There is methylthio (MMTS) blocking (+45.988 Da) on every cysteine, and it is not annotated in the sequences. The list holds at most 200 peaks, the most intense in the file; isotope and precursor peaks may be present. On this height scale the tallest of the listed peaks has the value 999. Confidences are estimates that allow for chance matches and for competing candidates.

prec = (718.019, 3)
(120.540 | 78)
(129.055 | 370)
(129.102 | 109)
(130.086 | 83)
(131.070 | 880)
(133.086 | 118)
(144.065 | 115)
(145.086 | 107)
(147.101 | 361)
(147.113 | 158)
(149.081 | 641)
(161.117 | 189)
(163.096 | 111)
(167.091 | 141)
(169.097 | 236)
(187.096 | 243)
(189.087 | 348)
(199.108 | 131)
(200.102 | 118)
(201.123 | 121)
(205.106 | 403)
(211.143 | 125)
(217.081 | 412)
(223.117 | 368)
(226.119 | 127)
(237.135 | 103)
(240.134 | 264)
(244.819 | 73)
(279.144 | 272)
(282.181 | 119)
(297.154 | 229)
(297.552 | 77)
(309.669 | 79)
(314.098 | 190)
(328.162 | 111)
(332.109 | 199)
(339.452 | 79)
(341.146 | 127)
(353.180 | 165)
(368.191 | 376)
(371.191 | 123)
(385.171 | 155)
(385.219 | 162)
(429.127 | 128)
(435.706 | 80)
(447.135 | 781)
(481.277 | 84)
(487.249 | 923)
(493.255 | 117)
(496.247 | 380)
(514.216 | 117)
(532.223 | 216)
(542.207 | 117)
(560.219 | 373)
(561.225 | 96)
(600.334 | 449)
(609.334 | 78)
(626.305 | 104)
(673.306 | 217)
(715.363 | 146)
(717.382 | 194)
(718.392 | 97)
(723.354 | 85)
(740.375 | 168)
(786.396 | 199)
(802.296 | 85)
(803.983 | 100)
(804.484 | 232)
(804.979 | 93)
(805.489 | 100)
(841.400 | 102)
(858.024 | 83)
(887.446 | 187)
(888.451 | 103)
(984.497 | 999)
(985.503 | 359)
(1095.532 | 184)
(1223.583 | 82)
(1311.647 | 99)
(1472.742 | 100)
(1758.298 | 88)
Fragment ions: 129.102 y1-H2O+, 130.086 y1-NH3+, 147.113 y1+, 169.097 int(PA), 189.087 a2+, 199.108 int(PT), 200.102 int(AQ), 211.143 int(LP), 217.081 b2+, 226.119 int(QP), 240.134 int(PAA), 282.181 int(LPA), 314.098 b3-H2O+, 328.162 int(AQQ), 332.109 b3+, 341.146 int(PQD), 368.191 int(PAAQ), 385.171 int(PTAD), 429.127 b4-H2O+, 447.135 b4+, 487.249 y4+, 496.247 int(PAAQQ), 532.223 a5+, 542.207 b5-H2O+, 560.219 b5+, 561.225 b5+ 13C, 600.334 y5+, 673.306 b6+, 715.363 y6+, 740.375 y14++, 786.396 y7+, 841.400 b8+, 887.446 y8+, 888.451 y8+ 13C, 984.497 y9+, 985.503 y9+ 13C, 1095.532 y10-NH3+, 1223.583 y11-NH3+, 1311.647 y12+
Likeliest peptide: DTDDILPAAQQPTADLPQDK
Reliability: 99%
Mods: none | Elemental formula: C91H146N24O36 | Calculated monoisotopic mass: 2151.0332 Da | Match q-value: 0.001 | Protein: Uncharacterized protein (AXG93_2381s1380, A0A176VQ56) | Location: 3037-3056 | Species: Marchantia polymorpha | Measured neutral mass: 2151.035 Da

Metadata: The sample comes from Marchantia polymorpha. For digestion, trypsin was used. Acquisition details: instrument Orbitrap Exploris 480, fragmentation HCD.